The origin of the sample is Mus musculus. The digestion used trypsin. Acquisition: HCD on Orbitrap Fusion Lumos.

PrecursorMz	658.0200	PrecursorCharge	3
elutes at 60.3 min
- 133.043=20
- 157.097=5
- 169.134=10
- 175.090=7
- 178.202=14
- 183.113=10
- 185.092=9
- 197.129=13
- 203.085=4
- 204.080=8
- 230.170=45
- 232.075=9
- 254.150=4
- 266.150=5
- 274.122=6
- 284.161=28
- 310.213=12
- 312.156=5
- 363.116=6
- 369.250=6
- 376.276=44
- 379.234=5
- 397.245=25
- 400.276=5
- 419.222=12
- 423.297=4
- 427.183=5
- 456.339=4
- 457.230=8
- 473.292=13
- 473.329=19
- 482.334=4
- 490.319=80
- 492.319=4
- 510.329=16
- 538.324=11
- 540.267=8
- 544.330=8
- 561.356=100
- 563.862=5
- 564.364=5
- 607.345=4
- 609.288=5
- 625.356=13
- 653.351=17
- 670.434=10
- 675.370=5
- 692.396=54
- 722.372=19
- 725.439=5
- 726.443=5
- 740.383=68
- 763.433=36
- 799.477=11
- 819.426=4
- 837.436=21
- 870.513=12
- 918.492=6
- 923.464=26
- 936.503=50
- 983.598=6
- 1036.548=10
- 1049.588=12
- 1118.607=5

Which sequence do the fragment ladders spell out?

For the precursor at m/z 658.0200 in charge state 3+, the neutral mass is 1971.038 Da.

From the C-terminus, the y series, with water plus one proton (19.018) as its origin:
y1 376.276: +357.258 = K(+229.16)
y2 490.319: +114.043 = N
y3 561.356: +71.037 = A
y4 692.396: +131.040 = M
y5 763.433: +71.037 = A
y6 923.464: +160.031 = C(+57.02)
y7 1036.548: +113.084 = L/I
Interval from the last y ion to the full peptide (MH+): 935.50 = an unread stretch

With a proton (1.007) as the starting point, the b ladder from the N-terminus reads:
b2 185.092: +184.085 = possibly P + S
b3 284.161: +99.069 = V
b4 397.245: +113.084 = L/I
b5 510.329: +113.084 = L/I
b6 625.356: +115.027 = D
b7 740.383: +115.027 = D
b8 837.436: +97.053 = P
b9 936.503: +99.067 = V
b10 1049.588: +113.085 = L/I

These singly charged ions give only part of the sequence: (184.085 Da)VLLDDPVLC(cam)AMANK(tmt). Mass does not tell L from I, so L stands for either.

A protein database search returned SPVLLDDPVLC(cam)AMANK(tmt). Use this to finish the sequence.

184.085 = SP (calculated 184.085)
Calculated mass 1971.037 Da; observed 1971.038 Da.

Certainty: 99%
Annotated peaks:
561.356: y3
490.319: y2
740.383: b7
692.396: y4
936.503: b9
230.170: tag ion
376.276: y1
763.433: y5
284.161: b3
923.464: y6
397.245: b4
837.436: b8
133.043: imm. C(cam)
722.372: b7-H2O
653.351: PVLLDD internal
510.329: b5
625.356: b6
197.129: PV internal
473.292: y2-NH3
310.213: PVL internal
1049.588: b10
538.324: PVLLD internal
169.134: PV-CO internal
1036.548: y7
185.092: b2
232.075: C(cam)A internal
204.080: C(cam)A-CO internal
544.330: y3-NH3
457.230: LLDD internal
175.090: AM-CO internal
274.122: LC(cam) internal
918.492: b9-H2O
363.116: C(cam)AM internal
369.250: a4
379.234: b4-H2O
157.097: a2
266.150: b3-H2O
312.156: DPV internal
427.183: DDPV internal
675.370: y4-NH3
482.334: a5
819.426: b8-H2O
492.319: b5-H2O
607.345: b6-H2O
203.085: AM internal
423.297: PVLL internal